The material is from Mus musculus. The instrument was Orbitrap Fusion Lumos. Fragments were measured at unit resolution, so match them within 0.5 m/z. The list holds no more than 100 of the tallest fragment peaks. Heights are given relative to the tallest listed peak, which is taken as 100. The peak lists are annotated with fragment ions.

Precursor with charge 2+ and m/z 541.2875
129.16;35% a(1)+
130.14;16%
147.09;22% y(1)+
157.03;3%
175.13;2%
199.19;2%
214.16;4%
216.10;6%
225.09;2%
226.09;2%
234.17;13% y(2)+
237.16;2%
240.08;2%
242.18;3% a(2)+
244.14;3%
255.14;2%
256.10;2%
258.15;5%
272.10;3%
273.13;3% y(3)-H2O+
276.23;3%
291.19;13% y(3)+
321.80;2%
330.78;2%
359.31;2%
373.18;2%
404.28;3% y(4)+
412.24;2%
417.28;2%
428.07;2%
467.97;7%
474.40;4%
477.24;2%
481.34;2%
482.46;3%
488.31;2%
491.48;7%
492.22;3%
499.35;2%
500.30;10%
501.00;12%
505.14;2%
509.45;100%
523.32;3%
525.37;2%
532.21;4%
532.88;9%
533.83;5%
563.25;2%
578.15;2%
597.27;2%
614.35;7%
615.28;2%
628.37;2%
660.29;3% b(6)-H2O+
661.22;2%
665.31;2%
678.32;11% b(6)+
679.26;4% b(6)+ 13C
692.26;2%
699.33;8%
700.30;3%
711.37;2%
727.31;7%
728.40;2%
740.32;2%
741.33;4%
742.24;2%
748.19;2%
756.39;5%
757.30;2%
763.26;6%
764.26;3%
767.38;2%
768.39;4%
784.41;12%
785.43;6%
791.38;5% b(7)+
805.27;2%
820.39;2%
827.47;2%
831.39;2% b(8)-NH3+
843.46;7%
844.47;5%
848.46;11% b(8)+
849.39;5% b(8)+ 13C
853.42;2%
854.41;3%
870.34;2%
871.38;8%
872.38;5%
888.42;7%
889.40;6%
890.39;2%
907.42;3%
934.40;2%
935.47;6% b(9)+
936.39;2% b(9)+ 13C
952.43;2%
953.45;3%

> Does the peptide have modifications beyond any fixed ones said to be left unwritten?
Yes, this peptide carries oxidation on M3.

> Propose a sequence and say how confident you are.
RLM[Oxidation]SSSLGSK
Estimated confidence: 0.99

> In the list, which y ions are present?
y1, y2, y3 and y4.

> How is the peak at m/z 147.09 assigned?
That peak, m/z 147.09, is y(1)+: the last residue (K), charge 1+.

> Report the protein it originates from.
CLIP-associating protein 1 (Clasp1, Q80TV8), residues 277 to 286.